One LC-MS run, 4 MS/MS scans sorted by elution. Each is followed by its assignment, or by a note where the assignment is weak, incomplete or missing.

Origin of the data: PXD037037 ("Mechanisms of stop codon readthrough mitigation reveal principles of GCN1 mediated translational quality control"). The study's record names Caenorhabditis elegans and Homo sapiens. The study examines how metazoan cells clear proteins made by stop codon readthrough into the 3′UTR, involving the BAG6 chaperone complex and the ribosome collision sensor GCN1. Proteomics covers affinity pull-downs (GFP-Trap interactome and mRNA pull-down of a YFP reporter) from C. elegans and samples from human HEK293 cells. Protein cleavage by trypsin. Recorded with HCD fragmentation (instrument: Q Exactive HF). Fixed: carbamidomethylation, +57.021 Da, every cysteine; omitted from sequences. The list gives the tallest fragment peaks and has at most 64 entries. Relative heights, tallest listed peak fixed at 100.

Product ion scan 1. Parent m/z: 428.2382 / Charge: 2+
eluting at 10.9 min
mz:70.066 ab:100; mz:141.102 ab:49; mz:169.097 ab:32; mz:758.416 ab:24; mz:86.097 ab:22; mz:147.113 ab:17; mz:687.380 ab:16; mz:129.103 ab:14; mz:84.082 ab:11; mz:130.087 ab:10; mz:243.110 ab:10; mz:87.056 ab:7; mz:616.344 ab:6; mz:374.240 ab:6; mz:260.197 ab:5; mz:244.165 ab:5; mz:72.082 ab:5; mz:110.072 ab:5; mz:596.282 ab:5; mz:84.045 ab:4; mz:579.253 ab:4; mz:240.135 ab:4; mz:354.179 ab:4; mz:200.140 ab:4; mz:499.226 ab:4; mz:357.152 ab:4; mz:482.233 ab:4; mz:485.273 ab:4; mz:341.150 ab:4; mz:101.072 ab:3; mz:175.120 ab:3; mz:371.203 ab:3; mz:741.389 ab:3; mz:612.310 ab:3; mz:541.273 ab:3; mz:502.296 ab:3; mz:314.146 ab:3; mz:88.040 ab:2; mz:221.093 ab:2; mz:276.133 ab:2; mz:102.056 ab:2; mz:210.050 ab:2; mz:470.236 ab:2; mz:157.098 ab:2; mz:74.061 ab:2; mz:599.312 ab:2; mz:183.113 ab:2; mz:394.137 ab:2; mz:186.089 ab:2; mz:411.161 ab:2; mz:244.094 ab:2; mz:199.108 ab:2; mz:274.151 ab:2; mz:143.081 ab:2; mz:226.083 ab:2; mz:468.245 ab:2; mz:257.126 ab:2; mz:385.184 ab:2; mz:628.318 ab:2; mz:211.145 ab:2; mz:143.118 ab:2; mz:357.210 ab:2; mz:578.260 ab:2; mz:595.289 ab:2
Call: PAANQNIK [confident]
Identified fragments:
mz:70.066 ab:100 (imm P); mz:141.102 ab:49 (a2+); mz:169.097 ab:32 (b2+); mz:758.416 ab:24 (y7+); mz:86.097 ab:22 (imm L/I); mz:147.113 ab:17 (y1+); mz:687.380 ab:16 (y6+); mz:129.103 ab:14 (y1-H2O+); mz:84.082 ab:11 (imm K-NH3); mz:130.087 ab:10 (y1-NH3+); mz:243.110 ab:10 (int NQ); mz:87.056 ab:7 (imm N); mz:616.344 ab:6 (y5+); mz:374.240 ab:6 (y3+); mz:260.197 ab:5 (y2+); mz:244.165 ab:5 (?); mz:72.082 ab:5 (?); mz:110.072 ab:5 (?); mz:596.282 ab:5 (b6+); mz:84.045 ab:4 (imm Q-NH3); mz:579.253 ab:4 (b6-NH3+); mz:240.135 ab:4 (b3+); mz:354.179 ab:4 (b4+); mz:200.140 ab:4 (?); mz:499.226 ab:4 (?); mz:357.152 ab:4 (int NQN); mz:482.233 ab:4 (b5+); mz:485.273 ab:4 (y4-NH3+); mz:341.150 ab:4 (?); mz:101.072 ab:3 (imm Q); mz:175.120 ab:3 (?); mz:371.203 ab:3 (y7-NH3++); mz:741.389 ab:3 (y7-NH3+); mz:612.310 ab:3 (?); mz:541.273 ab:3 (?); mz:502.296 ab:3 (y4+); mz:314.146 ab:3 (int ANQ); mz:88.040 ab:2 (?); mz:221.093 ab:2 (?); mz:276.133 ab:2 (?); mz:102.056 ab:2 (?); mz:210.050 ab:2 (?); mz:470.236 ab:2 (int NQNI); mz:157.098 ab:2 (?); mz:74.061 ab:2 (?); mz:599.312 ab:2 (y5-NH3+); mz:183.113 ab:2 (?); mz:394.137 ab:2 (?); mz:186.089 ab:2 (int AN); mz:411.161 ab:2 (?); mz:244.094 ab:2 (?); mz:199.108 ab:2 (?); mz:274.151 ab:2 (?); mz:143.081 ab:2 (int AA); mz:226.083 ab:2 (?); mz:468.245 ab:2 (?); mz:257.126 ab:2 (int AAN); mz:385.184 ab:2 (int AANQ); mz:628.318 ab:2 (?); mz:211.145 ab:2 (?); mz:143.118 ab:2 (?); mz:357.210 ab:2 (y3-NH3+); mz:578.260 ab:2 (?); mz:595.289 ab:2 (?)

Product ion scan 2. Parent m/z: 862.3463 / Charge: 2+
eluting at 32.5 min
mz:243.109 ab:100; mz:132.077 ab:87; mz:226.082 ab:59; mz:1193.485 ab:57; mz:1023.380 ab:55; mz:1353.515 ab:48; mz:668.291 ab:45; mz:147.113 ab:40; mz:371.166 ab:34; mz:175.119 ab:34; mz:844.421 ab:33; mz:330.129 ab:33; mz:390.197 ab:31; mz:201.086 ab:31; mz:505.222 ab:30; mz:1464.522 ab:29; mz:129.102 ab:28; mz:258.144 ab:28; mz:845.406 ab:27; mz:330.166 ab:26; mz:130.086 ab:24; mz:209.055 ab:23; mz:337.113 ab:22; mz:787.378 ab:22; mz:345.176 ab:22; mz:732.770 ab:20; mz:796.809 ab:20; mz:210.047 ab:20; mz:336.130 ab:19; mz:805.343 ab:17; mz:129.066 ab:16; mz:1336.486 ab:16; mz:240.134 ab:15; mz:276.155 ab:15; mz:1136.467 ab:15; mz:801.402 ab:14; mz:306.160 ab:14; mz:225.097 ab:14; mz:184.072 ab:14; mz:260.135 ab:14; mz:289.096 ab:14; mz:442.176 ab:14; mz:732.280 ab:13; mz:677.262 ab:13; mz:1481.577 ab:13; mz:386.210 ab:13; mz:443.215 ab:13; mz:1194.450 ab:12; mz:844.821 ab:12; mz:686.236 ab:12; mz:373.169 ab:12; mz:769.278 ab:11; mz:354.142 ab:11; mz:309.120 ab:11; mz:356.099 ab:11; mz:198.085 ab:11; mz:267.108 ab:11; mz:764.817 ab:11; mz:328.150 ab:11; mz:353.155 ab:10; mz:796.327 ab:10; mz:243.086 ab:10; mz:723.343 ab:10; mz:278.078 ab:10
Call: no reliable match

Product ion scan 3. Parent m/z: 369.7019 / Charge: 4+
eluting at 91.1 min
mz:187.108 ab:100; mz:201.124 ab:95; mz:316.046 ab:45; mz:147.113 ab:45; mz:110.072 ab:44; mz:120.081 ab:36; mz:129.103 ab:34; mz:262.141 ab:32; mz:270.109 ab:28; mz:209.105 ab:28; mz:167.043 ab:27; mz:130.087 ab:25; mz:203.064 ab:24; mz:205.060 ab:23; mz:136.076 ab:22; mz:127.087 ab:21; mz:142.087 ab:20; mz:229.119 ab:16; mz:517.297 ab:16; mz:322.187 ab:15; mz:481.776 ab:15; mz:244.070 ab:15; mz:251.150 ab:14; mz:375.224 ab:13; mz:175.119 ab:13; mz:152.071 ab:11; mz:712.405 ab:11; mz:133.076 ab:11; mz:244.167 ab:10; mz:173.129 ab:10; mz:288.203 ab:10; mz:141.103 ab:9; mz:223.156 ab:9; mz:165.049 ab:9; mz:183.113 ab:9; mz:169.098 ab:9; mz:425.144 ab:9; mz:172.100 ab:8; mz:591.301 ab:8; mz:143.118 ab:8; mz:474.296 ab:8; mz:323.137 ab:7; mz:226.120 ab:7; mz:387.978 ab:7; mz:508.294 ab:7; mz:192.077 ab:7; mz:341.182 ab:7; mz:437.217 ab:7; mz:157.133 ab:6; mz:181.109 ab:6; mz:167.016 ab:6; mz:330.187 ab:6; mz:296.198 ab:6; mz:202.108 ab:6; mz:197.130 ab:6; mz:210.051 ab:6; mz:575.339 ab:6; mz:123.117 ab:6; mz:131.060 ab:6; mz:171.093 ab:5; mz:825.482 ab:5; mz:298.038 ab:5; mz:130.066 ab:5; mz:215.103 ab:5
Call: DVDLAHIHTVIN(deam)K [confident]
Identified fragments:
mz:187.108 ab:100 (a2+); mz:201.124 ab:95 (?); mz:316.046 ab:45 (?); mz:147.113 ab:45 (y1+); mz:110.072 ab:44 (imm H); mz:120.081 ab:36 (?); mz:129.103 ab:34 (y1-H2O+); mz:262.141 ab:32 (y2+); mz:270.109 ab:28 (?); mz:209.105 ab:28 (?); mz:167.043 ab:27 (?); mz:130.087 ab:25 (y1-NH3+); mz:203.064 ab:24 (?); mz:205.060 ab:23 (?); mz:136.076 ab:22 (?); mz:127.087 ab:21 (?); mz:142.087 ab:20 (?); mz:229.119 ab:16 (?); mz:517.297 ab:16 (y9++); mz:322.187 ab:15 (int LAH); mz:481.776 ab:15 (y8++); mz:244.070 ab:15 (?); mz:251.150 ab:14 (?); mz:375.224 ab:13 (y3+); mz:175.119 ab:13 (?); mz:152.071 ab:11 (?); mz:712.405 ab:11 (y6+); mz:133.076 ab:11 (?); mz:244.167 ab:10 (?); mz:173.129 ab:10 (?); mz:288.203 ab:10 (?); mz:141.103 ab:9 (?); mz:223.156 ab:9 (?); mz:165.049 ab:9 (?); mz:183.113 ab:9 (?); mz:169.098 ab:9 (?); mz:425.144 ab:9 (?); mz:172.100 ab:8 (?); mz:591.301 ab:8 (?); mz:143.118 ab:8 (?); mz:474.296 ab:8 (y4+); mz:323.137 ab:7 (?); mz:226.120 ab:7 (?); mz:387.978 ab:7 (?); mz:508.294 ab:7 (y9-H2O++); mz:192.077 ab:7 (?); mz:341.182 ab:7 (?); mz:437.217 ab:7 (int DLAH); mz:157.133 ab:6 (?); mz:181.109 ab:6 (?); mz:167.016 ab:6 (?); mz:330.187 ab:6 (?); mz:296.198 ab:6 (?); mz:202.108 ab:6 (?); mz:197.130 ab:6 (?); mz:210.051 ab:6 (?); mz:575.339 ab:6 (y5+); mz:123.117 ab:6 (?); mz:131.060 ab:6 (?); mz:171.093 ab:5 (?); mz:825.482 ab:5 (y7+); mz:298.038 ab:5 (?); mz:130.066 ab:5 (?); mz:215.103 ab:5 (b2+)

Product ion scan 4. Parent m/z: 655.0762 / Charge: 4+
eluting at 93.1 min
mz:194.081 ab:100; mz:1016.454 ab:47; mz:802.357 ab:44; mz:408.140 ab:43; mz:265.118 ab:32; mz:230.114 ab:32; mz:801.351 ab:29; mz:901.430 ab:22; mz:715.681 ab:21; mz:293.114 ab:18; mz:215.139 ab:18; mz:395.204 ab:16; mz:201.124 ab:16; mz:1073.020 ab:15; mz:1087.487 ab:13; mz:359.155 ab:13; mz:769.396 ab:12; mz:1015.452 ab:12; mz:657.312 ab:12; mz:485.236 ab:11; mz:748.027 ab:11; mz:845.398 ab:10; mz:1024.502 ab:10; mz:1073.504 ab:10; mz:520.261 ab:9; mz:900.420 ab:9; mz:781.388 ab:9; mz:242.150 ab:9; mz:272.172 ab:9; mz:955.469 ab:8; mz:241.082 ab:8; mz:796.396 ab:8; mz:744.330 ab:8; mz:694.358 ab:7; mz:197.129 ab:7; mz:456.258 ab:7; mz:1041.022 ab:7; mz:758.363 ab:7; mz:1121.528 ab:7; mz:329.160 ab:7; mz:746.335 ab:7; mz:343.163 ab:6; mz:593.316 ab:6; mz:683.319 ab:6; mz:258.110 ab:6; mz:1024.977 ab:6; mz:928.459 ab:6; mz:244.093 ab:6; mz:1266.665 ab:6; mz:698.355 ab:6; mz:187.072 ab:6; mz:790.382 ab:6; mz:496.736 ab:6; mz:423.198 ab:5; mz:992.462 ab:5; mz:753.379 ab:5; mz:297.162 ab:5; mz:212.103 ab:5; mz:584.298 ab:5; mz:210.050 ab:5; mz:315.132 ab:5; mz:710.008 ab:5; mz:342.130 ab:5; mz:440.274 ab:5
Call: TQEISLLRPSPSGEEFSTHTM(ox)PR as its M+1 isotope [probable]
Identified fragments:
mz:194.081 ab:100 (?); mz:1016.454 ab:47 (?); mz:802.357 ab:44 (?); mz:408.140 ab:43 (?); mz:265.118 ab:32 (?); mz:230.114 ab:32 (b2+); mz:801.351 ab:29 (?); mz:901.430 ab:22 (?); mz:715.681 ab:21 (y19+++); mz:293.114 ab:18 (?); mz:215.139 ab:18 (?); mz:395.204 ab:16 (?); mz:201.124 ab:16 (?); mz:1073.020 ab:15 (y19++); mz:1087.487 ab:13 (?); mz:359.155 ab:13 (b3+); mz:769.396 ab:12 (?); mz:1015.452 ab:12 (?); mz:657.312 ab:12 (y5+); mz:485.236 ab:11 (?); mz:748.027 ab:11 (?); mz:845.398 ab:10 (y7+); mz:1024.502 ab:10 (?); mz:1073.504 ab:10 (?); mz:520.261 ab:9 (y4+); mz:900.420 ab:9 (?); mz:781.388 ab:9 (?); mz:242.150 ab:9 (?); mz:272.172 ab:9 (y2+); mz:955.469 ab:8 (?); mz:241.082 ab:8 (?); mz:796.396 ab:8 (y21+++); mz:744.330 ab:8 (?); mz:694.358 ab:7 (y6-CH4SO+); mz:197.129 ab:7 (?); mz:456.258 ab:7 (y4-CH4SO+); mz:1041.022 ab:7 (y19-CH4SO++); mz:758.363 ab:7 (y6+); mz:1121.528 ab:7 (?); mz:329.160 ab:7 (y5++); mz:746.335 ab:7 (y13++); mz:343.163 ab:6 (?); mz:593.316 ab:6 (y5-CH4SO+); mz:683.319 ab:6 (?); mz:258.110 ab:6 (?); mz:1024.977 ab:6 (?); mz:928.459 ab:6 (y8-CH4SO+); mz:244.093 ab:6 (?); mz:1266.665 ab:6 (?); mz:698.355 ab:6 (?); mz:187.072 ab:6 (?); mz:790.382 ab:6 (?); mz:496.736 ab:6 (y8++); mz:423.198 ab:5 (y7++); mz:992.462 ab:5 (y8+); mz:753.379 ab:5 (y20+++); mz:297.162 ab:5 (y5-CH4SO++); mz:212.103 ab:5 (b2-H2O+); mz:584.298 ab:5 (?); mz:210.050 ab:5 (?); mz:315.132 ab:5 (?); mz:710.008 ab:5 (?); mz:342.130 ab:5 (b3-NH3+); mz:440.274 ab:5 (?)